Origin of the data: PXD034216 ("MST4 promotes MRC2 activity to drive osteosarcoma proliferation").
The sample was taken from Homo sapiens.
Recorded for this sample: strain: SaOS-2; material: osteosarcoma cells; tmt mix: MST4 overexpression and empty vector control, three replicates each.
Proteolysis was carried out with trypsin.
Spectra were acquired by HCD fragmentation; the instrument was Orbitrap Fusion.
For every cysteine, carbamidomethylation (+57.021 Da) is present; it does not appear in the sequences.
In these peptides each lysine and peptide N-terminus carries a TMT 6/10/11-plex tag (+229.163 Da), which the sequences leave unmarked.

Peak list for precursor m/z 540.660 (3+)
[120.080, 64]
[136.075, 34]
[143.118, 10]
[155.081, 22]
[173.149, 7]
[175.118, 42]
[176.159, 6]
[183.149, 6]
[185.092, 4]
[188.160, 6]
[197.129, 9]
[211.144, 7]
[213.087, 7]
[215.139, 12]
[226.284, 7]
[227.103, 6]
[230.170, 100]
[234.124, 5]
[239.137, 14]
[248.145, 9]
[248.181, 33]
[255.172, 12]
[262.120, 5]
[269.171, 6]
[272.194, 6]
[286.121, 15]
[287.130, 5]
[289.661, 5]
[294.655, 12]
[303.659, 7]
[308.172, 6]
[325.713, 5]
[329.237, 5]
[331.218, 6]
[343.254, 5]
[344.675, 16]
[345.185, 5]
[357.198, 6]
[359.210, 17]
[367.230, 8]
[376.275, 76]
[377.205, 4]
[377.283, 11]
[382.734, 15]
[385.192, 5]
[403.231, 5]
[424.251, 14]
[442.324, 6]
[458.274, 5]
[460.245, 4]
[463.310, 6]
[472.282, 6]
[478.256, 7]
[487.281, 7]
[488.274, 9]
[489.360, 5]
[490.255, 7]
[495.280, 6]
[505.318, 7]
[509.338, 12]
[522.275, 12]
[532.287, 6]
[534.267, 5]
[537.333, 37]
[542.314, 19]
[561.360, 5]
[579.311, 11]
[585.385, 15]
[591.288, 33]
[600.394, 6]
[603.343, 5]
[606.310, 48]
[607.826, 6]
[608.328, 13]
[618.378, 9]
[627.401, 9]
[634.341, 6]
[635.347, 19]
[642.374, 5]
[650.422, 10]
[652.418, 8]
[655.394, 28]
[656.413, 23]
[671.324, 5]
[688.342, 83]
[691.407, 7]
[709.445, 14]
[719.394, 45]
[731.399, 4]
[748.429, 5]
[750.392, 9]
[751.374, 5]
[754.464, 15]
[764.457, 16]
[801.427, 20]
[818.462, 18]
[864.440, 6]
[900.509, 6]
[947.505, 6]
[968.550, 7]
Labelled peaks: 230.170: tag ion; 376.275: y1; 120.080: immonium F; 537.333: b3; 136.075: immonium Y; 764.457: b5; 382.734: b5^2+; 424.251: b2; 709.445: y4; 509.338: a3; 650.422: b4; 367.230: b1; 652.418: y3; 968.550: b7; 269.171: b3^2+; 325.713: b4^2+
Putative peptide: HGLINFGIYK
Confidence in the match: 0.98
Not ruled out: none found
Modified residues: only the fixed ones
Share of listed intensity explained: 31%
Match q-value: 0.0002
Protein: Lysine-specific histone demethylase 1A (KDM1A, O60341)
Position in protein: 259-268
Neutral mass: 1618.958 Da
Order not fixed by the main ion series: I8-Y9